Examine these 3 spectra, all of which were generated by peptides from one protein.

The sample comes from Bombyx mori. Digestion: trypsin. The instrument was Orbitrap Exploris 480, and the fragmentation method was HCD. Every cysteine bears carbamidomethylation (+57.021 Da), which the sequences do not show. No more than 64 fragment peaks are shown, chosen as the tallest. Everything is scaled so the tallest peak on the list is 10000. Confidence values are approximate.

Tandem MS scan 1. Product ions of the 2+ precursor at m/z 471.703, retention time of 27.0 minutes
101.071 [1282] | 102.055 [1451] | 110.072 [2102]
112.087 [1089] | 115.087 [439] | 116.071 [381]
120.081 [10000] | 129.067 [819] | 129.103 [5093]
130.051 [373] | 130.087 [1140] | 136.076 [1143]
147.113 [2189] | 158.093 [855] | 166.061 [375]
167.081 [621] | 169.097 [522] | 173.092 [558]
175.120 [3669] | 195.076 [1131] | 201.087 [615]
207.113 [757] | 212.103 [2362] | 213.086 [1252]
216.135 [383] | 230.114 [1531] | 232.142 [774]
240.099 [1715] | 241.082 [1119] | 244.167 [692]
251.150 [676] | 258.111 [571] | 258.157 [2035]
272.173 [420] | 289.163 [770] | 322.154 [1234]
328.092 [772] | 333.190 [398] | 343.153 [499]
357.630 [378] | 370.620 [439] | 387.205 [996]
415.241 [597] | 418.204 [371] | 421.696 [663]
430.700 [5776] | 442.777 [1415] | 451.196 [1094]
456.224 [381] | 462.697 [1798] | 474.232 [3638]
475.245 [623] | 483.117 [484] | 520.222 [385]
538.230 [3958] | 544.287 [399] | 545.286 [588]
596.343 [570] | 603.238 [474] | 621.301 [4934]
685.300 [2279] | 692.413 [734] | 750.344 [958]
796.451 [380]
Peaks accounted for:
- y1+, 175.12
- y2+, 322.15
- y3+, 451.20
- y4+, 538.23
- y5+, 685.30
- y5++, 343.15
- b2+, 258.11
- y1-NH3+, 158.09
- y2-CH4SO+, 258.16
- y4-CH4SO+, 474.23
- y4-H2O+, 520.22
- y5-CH4SO+, 621.30
- y6-CH4SO+, 750.34
- b2-H2O+, 240.10
- b2-NH3+, 241.08
- b5-H2O+, 603.24
- a1+, 101.07
- a2+, 230.11
- precursor-H2O++, 462.70
- immonium E, 102.06
- immonium R-NH3, 112.09
- immonium F, 120.08
Candidate: QEFSEM(ox)R
How sure: very high

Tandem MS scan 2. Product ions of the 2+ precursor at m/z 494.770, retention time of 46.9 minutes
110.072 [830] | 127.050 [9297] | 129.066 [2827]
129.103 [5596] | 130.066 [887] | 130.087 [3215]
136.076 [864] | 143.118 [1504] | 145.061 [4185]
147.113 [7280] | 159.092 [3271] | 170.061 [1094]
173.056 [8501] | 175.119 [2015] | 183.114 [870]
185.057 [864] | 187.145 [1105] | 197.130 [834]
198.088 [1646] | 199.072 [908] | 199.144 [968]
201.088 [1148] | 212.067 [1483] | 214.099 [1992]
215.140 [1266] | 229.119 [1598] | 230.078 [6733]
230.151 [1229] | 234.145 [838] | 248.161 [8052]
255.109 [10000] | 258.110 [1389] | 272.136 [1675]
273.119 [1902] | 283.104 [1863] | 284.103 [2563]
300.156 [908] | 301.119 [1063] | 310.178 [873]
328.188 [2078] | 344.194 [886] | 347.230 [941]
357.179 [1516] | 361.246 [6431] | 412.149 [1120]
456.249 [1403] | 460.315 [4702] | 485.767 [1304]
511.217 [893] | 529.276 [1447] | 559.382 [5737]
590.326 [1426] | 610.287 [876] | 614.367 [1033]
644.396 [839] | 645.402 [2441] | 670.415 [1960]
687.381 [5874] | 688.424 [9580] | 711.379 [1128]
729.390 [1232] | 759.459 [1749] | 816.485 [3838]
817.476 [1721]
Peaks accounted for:
- y1+, 147.11
- y2+, 248.16
- y3+, 361.25
- y4+, 460.32
- y5+, 559.38
- y6+, 688.42
- y7+, 759.46
- y8+, 816.49
- b2+, 173.06
- b3+, 230.08
- y1-H2O+, 129.10
- y1-NH3+, 130.09
- y2-H2O+, 230.15
- y6-H2O+, 670.42
- b3-H2O+, 212.07
- b4-H2O+, 283.10
- b5-H2O+, 412.15
- b6-H2O+, 511.22
- b7-H2O+, 610.29
- a2+, 145.06
- precursor-H2O++, 485.77
- internal GA, 129.07
- internal LT-CO, 187.15
- internal LT-H2O, 197.13
- internal VV, 199.14
- internal AE, 201.09
- internal LT, 215.14
- internal EV, 229.12
- internal GAE, 258.11
- internal AEV, 300.16
- internal EVV-H2O, 310.18
- internal EVV, 328.19
- internal GAEV, 357.18
Candidate: GDGAEVVLTK
How sure: very high

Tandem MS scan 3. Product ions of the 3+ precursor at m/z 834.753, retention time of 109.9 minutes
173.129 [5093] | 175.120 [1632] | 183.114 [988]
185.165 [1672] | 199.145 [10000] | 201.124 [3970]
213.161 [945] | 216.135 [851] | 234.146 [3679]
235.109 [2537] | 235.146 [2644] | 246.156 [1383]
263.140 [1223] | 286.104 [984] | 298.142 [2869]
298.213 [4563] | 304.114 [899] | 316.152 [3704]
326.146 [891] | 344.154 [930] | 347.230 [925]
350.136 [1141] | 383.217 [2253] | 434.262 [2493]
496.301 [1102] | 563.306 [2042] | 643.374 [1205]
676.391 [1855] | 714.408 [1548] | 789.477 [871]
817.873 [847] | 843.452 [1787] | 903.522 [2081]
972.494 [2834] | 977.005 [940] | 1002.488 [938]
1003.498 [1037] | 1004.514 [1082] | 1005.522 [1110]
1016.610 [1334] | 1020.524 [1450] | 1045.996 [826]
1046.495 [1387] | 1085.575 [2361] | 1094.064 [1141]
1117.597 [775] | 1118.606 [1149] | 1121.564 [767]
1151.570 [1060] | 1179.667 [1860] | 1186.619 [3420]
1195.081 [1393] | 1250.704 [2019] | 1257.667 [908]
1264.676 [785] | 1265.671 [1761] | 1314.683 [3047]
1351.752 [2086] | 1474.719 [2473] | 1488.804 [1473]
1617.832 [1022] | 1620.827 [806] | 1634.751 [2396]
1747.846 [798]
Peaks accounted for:
- y2+, 234.15
- y3+, 347.23
- y4+, 434.26
- y5+, 563.31
- y6+, 676.39
- y7+, 789.48
- y8+, 903.52
- y9+, 1016.61
- y10+, 1179.67
- y11+, 1250.70
- y12+, 1351.75
- y13+, 1488.80
- y17++, 977.01
- y18++, 1020.52
- y19++, 1094.06
- y20++, 1151.57
- y21++, 1195.08
- b2+, 201.12
- b3+, 316.15
- y2-H2O+, 216.14
- b2-H2O+, 183.11
- b3-H2O+, 298.14
- a2+, 173.13
- internal SDF, 350.14
Candidate: LSDFSTAYEHTAYINLLESISK
How sure: very high
Probably co-isolated: VVVLSGAGALCCGATLEEAFLHAR, 3+, precursor 834.43. Ions: y1+ 175.12, b2+ 199.15, y2+ 246.16, b3+ 298.21, y3+ 383.22, y4+ 496.30, y5+ 643.37, y6+ 714.41, y7+ 843.45, y8+ 972.49, y9+ 1085.58, y10+ 1186.62, y11+ 1257.67, y12+ 1314.68, y13+ 1474.72, y14+ 1634.75

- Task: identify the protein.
  Mitochondrial matrix protein p33 (692953, Q2F5P6).

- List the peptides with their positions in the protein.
  GDGAEVVLTK (128-137), QEFSEMR (168-174), LSDFSTAYEHTAYINLLESISK (261-282).

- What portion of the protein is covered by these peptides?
  14% of the sequence (39 out of 287 residues).